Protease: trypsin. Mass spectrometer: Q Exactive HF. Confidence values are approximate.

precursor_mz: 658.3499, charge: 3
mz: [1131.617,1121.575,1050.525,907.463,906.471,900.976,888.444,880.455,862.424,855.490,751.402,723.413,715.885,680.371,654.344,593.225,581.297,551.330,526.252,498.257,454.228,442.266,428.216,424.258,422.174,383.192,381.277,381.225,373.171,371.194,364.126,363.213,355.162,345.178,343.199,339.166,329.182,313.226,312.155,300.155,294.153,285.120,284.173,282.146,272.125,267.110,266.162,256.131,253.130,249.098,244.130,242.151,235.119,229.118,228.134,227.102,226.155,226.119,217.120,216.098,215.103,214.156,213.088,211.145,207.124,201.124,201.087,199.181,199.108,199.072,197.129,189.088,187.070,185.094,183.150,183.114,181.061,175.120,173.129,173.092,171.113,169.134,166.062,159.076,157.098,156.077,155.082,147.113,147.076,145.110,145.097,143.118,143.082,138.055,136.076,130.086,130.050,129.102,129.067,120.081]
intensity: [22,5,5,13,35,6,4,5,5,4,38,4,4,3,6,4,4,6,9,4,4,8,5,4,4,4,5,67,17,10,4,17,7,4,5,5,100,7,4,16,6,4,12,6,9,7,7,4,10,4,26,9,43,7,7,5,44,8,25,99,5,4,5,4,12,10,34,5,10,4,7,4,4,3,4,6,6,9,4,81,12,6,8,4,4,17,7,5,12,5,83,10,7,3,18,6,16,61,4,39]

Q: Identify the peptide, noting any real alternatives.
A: TAAEVAGIEPKPEEGIPHK
ID confidence: very strong, 99%
Next best: none

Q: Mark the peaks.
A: 147.11 = y1; 284.17 = y2; 381.23 = y3; 551.33 = y5; 680.37 = y6; 906.47 = y8; 1131.62 = y10; 715.89 = y13^2; 751.40 = y14^2; 900.98 = y17^2; 173.09 = b2; 244.13 = b3; 373.17 = b4; 129.10 = y1-H2O; 130.09 = y1-NH3; 266.16 = y2-H2O; 363.21 = y3-H2O; 155.08 = b2-H2O; 226.12 = b3-H2O; 355.16 = b4-H2O; 454.23 = b5-H2O; 145.10 = a2; 345.18 = a4; 228.13 = internal VAG; 242.15 = internal AGI; 272.13 = internal AAE; 282.15 = internal AEV-H2O; 300.16 = internal AEV; 371.19 = internal AAEV; 526.25 = internal PEEGI; 581.30 = internal PKPEE

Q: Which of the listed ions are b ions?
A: b2, b3 and b4.

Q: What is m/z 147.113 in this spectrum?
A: The identity of the m/z 147.113 peak is y1: the last residue (K), charge 1+.

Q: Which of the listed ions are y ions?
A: y1, y2, y3, y5, y6, y8, y10, y13, y14 and y17.

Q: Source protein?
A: Lysine--tRNA ligase (ALT_0698, A0AAN4T735, Aspergillus lentulus), residues 586 to 604.